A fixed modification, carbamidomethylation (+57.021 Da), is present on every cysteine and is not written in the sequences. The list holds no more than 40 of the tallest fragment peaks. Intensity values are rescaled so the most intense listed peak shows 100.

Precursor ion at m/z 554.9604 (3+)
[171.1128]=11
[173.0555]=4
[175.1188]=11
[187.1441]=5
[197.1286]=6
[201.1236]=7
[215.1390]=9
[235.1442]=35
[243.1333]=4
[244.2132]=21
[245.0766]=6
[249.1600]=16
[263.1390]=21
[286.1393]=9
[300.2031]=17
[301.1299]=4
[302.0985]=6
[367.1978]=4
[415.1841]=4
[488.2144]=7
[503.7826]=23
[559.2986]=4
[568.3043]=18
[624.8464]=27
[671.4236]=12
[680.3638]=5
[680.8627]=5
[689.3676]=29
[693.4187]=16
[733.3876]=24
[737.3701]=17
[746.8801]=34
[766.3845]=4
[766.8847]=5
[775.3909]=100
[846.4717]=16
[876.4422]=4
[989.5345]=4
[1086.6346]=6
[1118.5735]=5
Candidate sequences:
#1 LGDEIEIRPGFNFR: secure, 99%
Modifications: none
Elemental formula: C75H115N21O22
Monoisotopic mass: 1661.8526 Da
Precursor mass error: +4.1 ppm
Bond coverage: 8 of 13
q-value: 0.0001
Residues whose order the peaks leave open: I7-R8, P9-F13
Assigned peaks: y1 175.12, y6 737.37, y8++ 503.78, y9++ 568.30, y10++ 624.85, y11++ 689.37, y12++ 746.88, y13++ 775.39, b2 171.11, b3 286.14, b4 415.18, y7-NH3 876.44, y8-NH3 989.53, y9-NH3 1118.57, y9-H2O++ 559.30, y11-H2O++ 680.36, y13-H2O++ 766.38, y13-NH3++ 766.88, int(GD) 173.06, int(EI-CO) 215.14, int(EI) 243.13, int(DE) 245.08, int(GDE) 302.10, y11-H2O++ iso1 680.86

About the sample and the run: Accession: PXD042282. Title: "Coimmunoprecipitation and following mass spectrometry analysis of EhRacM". Origin (species): Entamoeba histolytica HM-1:IMSS. Experimental condition: strain: HM-1:IMSS; material: trophozoites; genotype: HA-EhRacM overexpression; treatment: DSP crosslinking; medium: BIS medium; extract: anti-HA co-immunoprecipitation eluate. The proteins underwent trypsin digestion. Mass spectrometer used: Orbitrap Fusion Lumos.